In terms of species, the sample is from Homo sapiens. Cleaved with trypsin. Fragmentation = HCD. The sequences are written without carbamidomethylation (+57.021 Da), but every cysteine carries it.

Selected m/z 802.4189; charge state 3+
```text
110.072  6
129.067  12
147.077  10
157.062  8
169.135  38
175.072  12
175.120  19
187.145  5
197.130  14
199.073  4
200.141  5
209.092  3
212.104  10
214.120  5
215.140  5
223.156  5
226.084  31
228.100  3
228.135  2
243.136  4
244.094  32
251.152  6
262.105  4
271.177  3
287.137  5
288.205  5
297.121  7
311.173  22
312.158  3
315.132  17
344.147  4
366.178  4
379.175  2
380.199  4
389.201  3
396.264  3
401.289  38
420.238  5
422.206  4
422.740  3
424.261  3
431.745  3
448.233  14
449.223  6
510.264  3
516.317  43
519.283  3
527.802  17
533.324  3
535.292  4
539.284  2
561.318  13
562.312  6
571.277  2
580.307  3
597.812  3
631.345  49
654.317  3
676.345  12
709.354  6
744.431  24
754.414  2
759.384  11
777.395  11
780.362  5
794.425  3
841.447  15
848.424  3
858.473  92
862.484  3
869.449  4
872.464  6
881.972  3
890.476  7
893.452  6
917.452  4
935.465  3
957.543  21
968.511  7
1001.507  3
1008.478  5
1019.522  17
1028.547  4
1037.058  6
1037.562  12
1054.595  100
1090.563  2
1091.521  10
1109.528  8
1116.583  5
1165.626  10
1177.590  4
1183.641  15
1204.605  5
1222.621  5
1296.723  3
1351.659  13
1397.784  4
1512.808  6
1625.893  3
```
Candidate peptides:
#1 SSSAPNVHIN[+0.9840]TIEPVNIDDLIR [almost certain, 99%]
Mods: deamidation on N10
Chemical formula: C103H169N29O37
Theoretical neutral mass: 2404.2234 Da
Precursor mass error: +4.8 ppm
Intensity explained: 79%
Cleavages seen: 18 of 21
Protein match: Serine/threonine-protein kinase B-raf (BRAF, P15056)
Residues: 363-384
Species: Homo sapiens
Order taken from the database: P5-V7
Interpreted peaks: 175.120 is y1+, 288.205 is y2+, 401.289 is y3+, 516.317 is y4+, 631.345 is y5+, 744.431 is y6+, 858.473 is y7+, 957.543 is y8+, 1054.595 is y9+, 527.802 is y9++, 1183.641 is y10+, 1296.723 is y11+, 1397.784 is y12+, 1512.808 is y13+, 1625.893 is y14+, 881.972 is y15++, 1037.058 is y18++, 175.072 is b2+, 262.105 is b3+, 780.362 is b8+, 893.452 is b9+, 1008.478 is b10+, 1109.528 is b11+, 1222.621 is b12+, 1351.659 is b13+, 271.177 is y2-NH3+, 841.447 is y7-NH3+, 1037.562 is y9-NH3+, 519.283 is y9-NH3++, 1165.626 is y10-H2O+, 1028.547 is y18-NH3++, 157.062 is b2-H2O+, 244.094 is b3-H2O+, 315.132 is b4-H2O+, 1091.521 is b11-H2O+, 1204.605 is b12-H2O+, 147.077 is a2+, 169.135 is internal PV-CO, 187.145 is internal TI-CO, 197.130 is internal PV, 200.141 is internal NI-CO, 212.104 is internal PN, 214.120 is internal NV, 215.140 is internal TI, 223.156 is internal HI-CO, 228.135 is internal NI, 243.136 is internal IE, 251.152 is internal HI, 311.173 is internal PNV, 344.147 is internal IDD, 366.178 is internal HIN[+0.9840], 424.261 is internal PVNI, 448.233 is internal PNVH, 539.284 is internal PVNID, 561.318 is internal PNVHI, 654.317 is internal PVNIDD, 676.345 is internal PNVHIN[+0.9840], 110.072 is imm. H